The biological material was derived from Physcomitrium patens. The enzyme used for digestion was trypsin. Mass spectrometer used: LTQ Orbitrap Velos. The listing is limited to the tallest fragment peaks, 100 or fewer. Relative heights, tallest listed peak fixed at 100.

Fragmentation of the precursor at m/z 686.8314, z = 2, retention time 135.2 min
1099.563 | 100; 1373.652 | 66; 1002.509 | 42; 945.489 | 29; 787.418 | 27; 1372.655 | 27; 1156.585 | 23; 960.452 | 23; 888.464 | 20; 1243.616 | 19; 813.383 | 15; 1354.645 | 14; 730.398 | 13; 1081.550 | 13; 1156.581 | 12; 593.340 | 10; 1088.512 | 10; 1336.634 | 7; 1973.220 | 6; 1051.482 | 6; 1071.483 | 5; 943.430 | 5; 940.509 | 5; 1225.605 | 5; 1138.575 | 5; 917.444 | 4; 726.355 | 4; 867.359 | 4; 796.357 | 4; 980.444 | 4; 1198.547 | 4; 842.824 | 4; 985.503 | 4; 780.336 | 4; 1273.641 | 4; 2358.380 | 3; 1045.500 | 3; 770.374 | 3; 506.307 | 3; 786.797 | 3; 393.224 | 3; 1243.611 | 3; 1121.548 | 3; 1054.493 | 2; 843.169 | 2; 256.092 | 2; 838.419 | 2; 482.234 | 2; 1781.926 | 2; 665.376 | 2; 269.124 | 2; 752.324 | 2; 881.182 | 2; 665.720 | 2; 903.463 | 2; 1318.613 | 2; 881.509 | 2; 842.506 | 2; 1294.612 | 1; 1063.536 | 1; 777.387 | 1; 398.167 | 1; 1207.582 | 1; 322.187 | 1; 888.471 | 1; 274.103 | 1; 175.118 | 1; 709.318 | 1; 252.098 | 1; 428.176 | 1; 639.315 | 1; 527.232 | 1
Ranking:
1. [Acetyl]-SSGPGGTGHSLAFR 0.99
Modified residues: acetylation on the N-terminus; Chemical formula: C58H89N19O20; Intensity explained: 56%; Bond coverage: 13 of 13; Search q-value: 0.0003; Protein: Trafficking protein particle complex subunit 13 (LOC112280175, A0A2K1LA35); Organism: Physcomitrium patens
Fragment ions:
1099.563 y11+
1002.509 y10+
945.489 y9+
787.418 y7+
1372.655 p+
1156.585 y12+
1243.616 y13+
730.398 y6+
1081.550 y11-H2O+
593.340 y5+
1051.482 b12+
1225.605 y13-H2O+
1138.575 y12-H2O+
867.359 b10+
980.444 b11+
1198.547 b13+
506.307 y4+
393.224 y3+
256.092 b3-H2O+
269.124 int GPGG
322.187 y2+
888.471 y8+
274.103 b3+
175.118 y1+
428.176 b5+